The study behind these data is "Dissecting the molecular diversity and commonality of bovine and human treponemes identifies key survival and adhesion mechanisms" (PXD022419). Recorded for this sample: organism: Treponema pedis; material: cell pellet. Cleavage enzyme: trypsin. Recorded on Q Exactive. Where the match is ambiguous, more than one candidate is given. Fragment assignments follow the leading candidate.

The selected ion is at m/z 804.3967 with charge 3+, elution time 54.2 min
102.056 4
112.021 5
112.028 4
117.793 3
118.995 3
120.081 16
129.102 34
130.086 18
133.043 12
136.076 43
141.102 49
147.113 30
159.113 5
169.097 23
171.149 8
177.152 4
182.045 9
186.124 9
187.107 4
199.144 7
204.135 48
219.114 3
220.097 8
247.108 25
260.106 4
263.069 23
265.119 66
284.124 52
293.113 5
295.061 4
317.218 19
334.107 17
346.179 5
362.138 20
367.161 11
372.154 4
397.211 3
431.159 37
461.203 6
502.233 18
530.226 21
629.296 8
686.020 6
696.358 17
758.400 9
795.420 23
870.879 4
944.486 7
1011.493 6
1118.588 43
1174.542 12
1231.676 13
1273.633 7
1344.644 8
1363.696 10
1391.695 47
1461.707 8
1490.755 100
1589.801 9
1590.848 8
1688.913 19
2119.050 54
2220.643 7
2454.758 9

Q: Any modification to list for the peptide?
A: Yes, oxidation on M6 and carbamidomethylation on C10.

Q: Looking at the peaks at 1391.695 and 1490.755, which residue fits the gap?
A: Taking the difference yields 99.060, in agreement with valine (V), residue mass 99.068.

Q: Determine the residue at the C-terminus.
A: K, that is, lysine.

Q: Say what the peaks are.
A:
102.056: a1
120.081: Imm-F
129.102: y1-H2O
130.086: y1-NH3
133.043: Imm-C(cam)
136.076: Imm-Y
141.102: internal PA-CO
147.113: y1
159.113: y3++
169.097: internal PA
171.149: internal VV-CO
186.124: y2-H2O
187.107: y2-NH3
199.144: internal VV
204.135: y2
219.114: internal M[+15.9949]V-CO
247.108: internal M[+15.9949]V
260.106: internal VC[+57.0215]
263.069: internal DM[+15.9949]
265.119: a2
284.124: internal PAD
293.113: b2
317.218: y3
334.107: internal ADM[+15.9949]
346.179: internal M[+15.9949]VV
362.138: internal DM[+15.9949]V
372.154: b3-H2O
431.159: internal PADM[+15.9949]
461.203: b4
530.226: internal PADM[+15.9949]V
629.296: internal PADM[+15.9949]VV
696.358: y12++
758.400: y7
795.420: y14++
1011.493: y18++
1118.588: y10
1231.676: y11
1391.695: y12
1490.755: y13
1688.913: y15
2119.050: y19

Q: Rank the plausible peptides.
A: EYPADM[+15.9949]VVVC[+57.0215]IGFRPNTELGK
Match probability: 99%
Lower-ranked matches: none found